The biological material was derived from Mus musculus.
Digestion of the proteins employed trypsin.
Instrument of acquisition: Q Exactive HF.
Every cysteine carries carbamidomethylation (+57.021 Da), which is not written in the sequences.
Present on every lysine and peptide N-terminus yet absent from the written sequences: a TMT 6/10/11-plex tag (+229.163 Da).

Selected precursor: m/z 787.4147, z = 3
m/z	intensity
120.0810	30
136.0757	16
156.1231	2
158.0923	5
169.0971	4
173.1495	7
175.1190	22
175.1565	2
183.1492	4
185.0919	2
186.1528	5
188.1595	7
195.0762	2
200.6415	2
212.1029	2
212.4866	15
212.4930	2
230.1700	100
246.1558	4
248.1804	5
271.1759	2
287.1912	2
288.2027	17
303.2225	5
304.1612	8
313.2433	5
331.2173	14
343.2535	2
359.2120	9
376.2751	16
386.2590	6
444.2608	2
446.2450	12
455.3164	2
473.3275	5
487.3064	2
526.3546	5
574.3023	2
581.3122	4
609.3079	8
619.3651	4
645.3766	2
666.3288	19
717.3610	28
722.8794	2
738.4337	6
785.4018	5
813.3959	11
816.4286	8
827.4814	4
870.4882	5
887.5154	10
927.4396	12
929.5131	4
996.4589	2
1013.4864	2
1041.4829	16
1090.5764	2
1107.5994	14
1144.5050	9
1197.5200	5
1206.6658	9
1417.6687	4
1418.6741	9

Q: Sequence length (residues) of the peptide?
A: 16 amino acid residues.

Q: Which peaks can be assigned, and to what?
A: 120.0810 is imm(F); 136.0757 is imm(Y); 158.0923 is y1-NH3; 175.1190 is y1; 230.1700 is cleaved tag; 304.1612 is y2; 331.2173 is a1; 359.2120 is b1; 444.2608 is y5^2; 446.2450 is b2; 455.3164 is PK internal; 487.3064 is KE internal; 581.3122 is a3; 609.3079 is b3; 666.3288 is b4; 785.4018 is a5; 813.3959 is b5; 870.4882 is y5-NH3; 887.5154 is y5; 927.4396 is b6; 1013.4864 is a7; 1041.4829 is b7; 1090.5764 is y7-NH3; 1107.5994 is y7; 1206.6658 is y8

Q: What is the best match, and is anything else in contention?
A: {"ESYGFNNIVGYPKEER": "99%"}